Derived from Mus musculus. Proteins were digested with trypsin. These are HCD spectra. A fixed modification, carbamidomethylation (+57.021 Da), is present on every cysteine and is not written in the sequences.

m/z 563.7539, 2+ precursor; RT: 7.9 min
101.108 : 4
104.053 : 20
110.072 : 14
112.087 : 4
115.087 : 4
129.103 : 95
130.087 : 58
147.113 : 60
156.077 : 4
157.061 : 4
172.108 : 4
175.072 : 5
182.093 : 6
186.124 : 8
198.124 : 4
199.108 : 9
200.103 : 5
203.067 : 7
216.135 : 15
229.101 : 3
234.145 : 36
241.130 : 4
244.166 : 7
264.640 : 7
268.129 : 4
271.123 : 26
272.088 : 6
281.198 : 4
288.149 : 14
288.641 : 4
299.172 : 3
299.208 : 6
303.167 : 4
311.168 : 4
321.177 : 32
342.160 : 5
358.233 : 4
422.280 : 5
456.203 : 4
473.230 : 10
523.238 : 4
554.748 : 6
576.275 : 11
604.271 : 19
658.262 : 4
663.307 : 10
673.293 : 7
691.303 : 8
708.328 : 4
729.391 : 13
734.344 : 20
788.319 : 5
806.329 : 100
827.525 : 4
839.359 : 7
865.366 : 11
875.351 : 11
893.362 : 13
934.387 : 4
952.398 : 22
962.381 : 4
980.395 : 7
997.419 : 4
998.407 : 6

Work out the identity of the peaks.
147.113 y1 | 234.145 y2 | 321.177 y3 | 523.238 y5 | 839.359 y9 | 288.149 b2 | 473.230 b5 | 604.271 b6 | 691.303 b7 | 806.329 b8 | 893.362 b9 | 980.395 b10 | 129.103 y1-H2O | 130.087 y1-NH3 | 216.135 y2-H2O | 303.167 y3-H2O | 271.123 b2-NH3 | 342.160 b3-NH3 | 456.203 b5-NH3 | 673.293 b7-H2O | 788.319 b8-H2O | 875.351 b9-H2O | 962.381 b10-H2O | 576.275 a6 | 663.307 a7 | 865.366 a9 | 952.398 a10 | 554.748 parent-H2O++ | 157.061 internal SS-H2O | 175.072 internal SS | 203.067 internal SD | 101.108 immonium K | 104.053 immonium M | 112.087 immonium R-NH3

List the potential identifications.
MRAGGMSDSSK [0.99]

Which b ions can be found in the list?
b2, b5, b6, b7, b8, b9 and b10.

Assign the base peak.
It is b8 at m/z 806.329: the first 8 residues (MRAGGMSD), charge 1+.

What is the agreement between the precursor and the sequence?
We calculate m/z 563.7526, so the error is +2.3 ppm.

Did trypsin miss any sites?
Yes, 1; the enzyme did not cut after R2.